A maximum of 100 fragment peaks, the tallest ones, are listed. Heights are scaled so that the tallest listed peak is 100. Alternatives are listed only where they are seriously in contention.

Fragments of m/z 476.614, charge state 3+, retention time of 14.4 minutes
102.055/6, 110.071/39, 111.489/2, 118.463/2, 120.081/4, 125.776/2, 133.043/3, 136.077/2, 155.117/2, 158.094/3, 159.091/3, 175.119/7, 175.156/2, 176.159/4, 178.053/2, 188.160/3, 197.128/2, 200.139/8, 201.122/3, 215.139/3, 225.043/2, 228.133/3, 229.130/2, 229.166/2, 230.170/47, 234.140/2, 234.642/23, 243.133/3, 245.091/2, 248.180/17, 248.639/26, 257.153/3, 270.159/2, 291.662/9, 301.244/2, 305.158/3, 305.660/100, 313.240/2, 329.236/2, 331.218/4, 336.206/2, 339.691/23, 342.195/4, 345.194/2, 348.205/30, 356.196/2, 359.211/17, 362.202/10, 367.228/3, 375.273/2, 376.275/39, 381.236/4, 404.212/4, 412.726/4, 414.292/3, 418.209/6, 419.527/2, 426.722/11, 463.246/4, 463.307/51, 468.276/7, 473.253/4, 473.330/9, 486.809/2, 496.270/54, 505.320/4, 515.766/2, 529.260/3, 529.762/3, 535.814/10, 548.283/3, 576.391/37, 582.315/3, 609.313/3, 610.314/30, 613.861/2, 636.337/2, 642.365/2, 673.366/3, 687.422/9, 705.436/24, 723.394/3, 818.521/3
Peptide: [+229.1629]-EHNIELSK[+229.1629]
Posterior probability: 99%
Molecular formula: C57[13C]8H108N14[15N]2O19; Bond coverage: 7 of 7; Protein: [heparan sulfate]-glucosamine N-sulfotransferase (NDST2, E1BYQ4); Protein positions: 849-856; Neutral mass: 1426.820 Da; Order not fixed by the main ion series: none
Fragment assignments: 376.28 = y1, 463.31 = y2, 576.39 = y3, 705.44 = y4, 818.52 = y5, 359.21 = b1, 496.27 = b2, 248.64 = b2²⁺, 610.31 = b3, 305.66 = b3²⁺, 723.39 = b4, 362.20 = b4²⁺, 426.72 = b5²⁺, 687.42 = y4-H2O, 418.21 = b5-NH3²⁺, 331.22 = a1, 468.28 = a2, 582.32 = a3, 200.14 = internal-NI-CO, 201.12 = internal-LS, 215.14 = internal-IE-CO, 228.13 = internal-NI, 243.13 = internal-IE, 102.06 = E immonium, 110.07 = H immonium, 230.17 = intact tag

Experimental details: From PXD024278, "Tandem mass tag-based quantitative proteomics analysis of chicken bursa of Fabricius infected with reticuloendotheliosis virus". Taxon: Gallus gallus. Sample conditions: strain: specific-pathogen-free chicken; material: bursa of Fabricius; fraction: 8. Digestion: trypsin. Spectra were acquired by HCD fragmentation; the instrument was Q Exactive Plus.